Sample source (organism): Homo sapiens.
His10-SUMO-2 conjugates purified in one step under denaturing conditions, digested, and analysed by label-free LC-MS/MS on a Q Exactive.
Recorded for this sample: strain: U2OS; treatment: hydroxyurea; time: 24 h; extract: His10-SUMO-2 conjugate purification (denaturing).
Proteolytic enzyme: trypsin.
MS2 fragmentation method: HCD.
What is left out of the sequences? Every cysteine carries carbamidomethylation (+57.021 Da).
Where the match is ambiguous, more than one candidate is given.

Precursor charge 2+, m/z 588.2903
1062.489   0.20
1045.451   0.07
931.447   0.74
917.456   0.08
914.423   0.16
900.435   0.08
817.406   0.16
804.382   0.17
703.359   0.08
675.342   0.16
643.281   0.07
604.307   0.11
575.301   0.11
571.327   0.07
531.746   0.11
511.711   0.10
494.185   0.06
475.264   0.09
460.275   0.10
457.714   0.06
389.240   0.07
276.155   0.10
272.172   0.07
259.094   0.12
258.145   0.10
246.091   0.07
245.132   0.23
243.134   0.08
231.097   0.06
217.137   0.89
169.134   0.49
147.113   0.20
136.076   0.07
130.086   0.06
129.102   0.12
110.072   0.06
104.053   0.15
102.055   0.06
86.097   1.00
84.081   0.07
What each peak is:
m/z 147.113: y(1) +K
m/z 276.155: y(2) +E
m/z 389.240: y(3) +I
m/z 460.275: y(4) +A
m/z 575.301: y(5) +D
m/z 703.359: y(6) +Q
m/z 817.406: y(7) +N
m/z 931.447: y(8) +N
m/z 1062.489: y(9) +M
m/z 531.746: y(9)^2+
m/z 245.132: b(2) +IM
m/z 129.102: y(1)-H2O
m/z 130.086: y(1)-NH3
m/z 258.145: y(2)-H2O
m/z 914.423: y(8)-NH3
m/z 457.714: y(8)-NH3^2+
m/z 1045.451: y(9)-NH3
m/z 217.137: a(2)
m/z 243.134: int(IE)
m/z 246.091: int(MN)
m/z 84.081: imm K-NH3
m/z 86.097: imm L/I
m/z 102.055: imm E
m/z 104.053: imm M
Candidates, best first: {"IMNNQDAIEK": "almost certain, 99%"}
Formula: C48H82N14O18S
Share of listed intensity explained: 73%
From protein: F-box only protein 11 (FBXO11, Q86XK2)
Position in protein: 819-828
Residues the ladder does not order: none